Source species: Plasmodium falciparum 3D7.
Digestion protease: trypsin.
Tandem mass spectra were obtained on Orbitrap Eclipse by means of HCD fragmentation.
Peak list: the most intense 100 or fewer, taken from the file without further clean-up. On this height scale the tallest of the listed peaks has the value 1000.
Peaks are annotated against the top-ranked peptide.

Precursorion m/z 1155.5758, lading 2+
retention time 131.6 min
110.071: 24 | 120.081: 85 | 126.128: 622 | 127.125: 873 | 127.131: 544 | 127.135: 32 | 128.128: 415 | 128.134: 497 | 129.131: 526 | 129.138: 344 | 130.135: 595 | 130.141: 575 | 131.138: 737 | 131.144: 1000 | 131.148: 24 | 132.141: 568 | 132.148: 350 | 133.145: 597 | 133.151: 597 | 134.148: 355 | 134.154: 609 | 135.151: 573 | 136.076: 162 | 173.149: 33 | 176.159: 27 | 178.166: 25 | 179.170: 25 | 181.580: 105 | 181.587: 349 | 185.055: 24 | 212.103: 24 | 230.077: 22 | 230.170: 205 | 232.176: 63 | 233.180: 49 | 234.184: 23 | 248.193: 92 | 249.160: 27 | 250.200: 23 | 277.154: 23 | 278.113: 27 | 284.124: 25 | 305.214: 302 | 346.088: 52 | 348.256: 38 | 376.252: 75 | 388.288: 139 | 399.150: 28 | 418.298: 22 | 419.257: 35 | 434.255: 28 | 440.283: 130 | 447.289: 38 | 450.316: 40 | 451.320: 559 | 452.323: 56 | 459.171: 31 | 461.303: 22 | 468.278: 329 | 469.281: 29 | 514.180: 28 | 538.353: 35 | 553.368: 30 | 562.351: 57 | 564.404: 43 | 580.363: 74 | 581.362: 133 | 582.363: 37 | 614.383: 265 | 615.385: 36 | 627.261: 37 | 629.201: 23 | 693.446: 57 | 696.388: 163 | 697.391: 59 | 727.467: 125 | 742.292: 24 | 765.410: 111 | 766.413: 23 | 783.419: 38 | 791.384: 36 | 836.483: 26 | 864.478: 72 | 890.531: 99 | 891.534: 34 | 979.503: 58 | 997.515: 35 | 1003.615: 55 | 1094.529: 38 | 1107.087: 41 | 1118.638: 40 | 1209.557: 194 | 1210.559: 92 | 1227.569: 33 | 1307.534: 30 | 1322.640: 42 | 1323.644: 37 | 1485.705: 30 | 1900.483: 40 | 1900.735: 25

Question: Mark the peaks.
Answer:
  126.128 reporter ion
  127.125 reporter ion
  127.131 reporter ion
  127.135 reporter ion
  128.128 reporter ion
  128.134 reporter ion
  129.131 reporter ion
  129.138 reporter ion
  130.135 reporter ion
  130.141 reporter ion
  131.138 reporter ion
  131.144 reporter ion
  131.148 reporter ion
  132.141 reporter ion
  132.148 reporter ion
  133.145 reporter ion
  133.151 reporter ion
  134.148 reporter ion
  134.154 reporter ion
  135.151 reporter ion
  136.076 Y immonium
  249.160 internal IY-CO
  277.154 internal IY
  305.214 intact tag
  346.088 internal DDD
  440.283 a1
  451.320 y1
  452.323 y1 13C
  459.171 internal DDDI
  468.278 b1
  469.281 b1 13C
  553.368 a2
  581.362 b2
  582.363 b2 13C
  614.383 y2
  615.385 y2 13C
  696.388 b3
  697.391 b3 13C
  727.467 y3
  765.410 b4-H3PO4
  766.413 b4-H3PO4 13C
  864.478 b5-H3PO4
  890.531 y4
  891.534 y4 13C
  979.503 b6-H3PO4
  1003.615 y5
  1094.529 b7-H3PO4
  1118.638 y6
  1209.557 b8-H3PO4
  1210.559 b8-H3PO4 13C
  1307.534 b8
  1322.640 b9-H3PO4
  1323.644 b9-H3PO4 13C
  1485.705 b10-H3PO4

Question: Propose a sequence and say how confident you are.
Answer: [+304.2071]-YLDS[+79.9663]VDDDIYLYK[+304.2071]
Match confidence: confident, 99%

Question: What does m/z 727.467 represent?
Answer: The ion y3 gives the peak at m/z 727.467; it corresponds to the last 3 residues (LYK), charge 1+.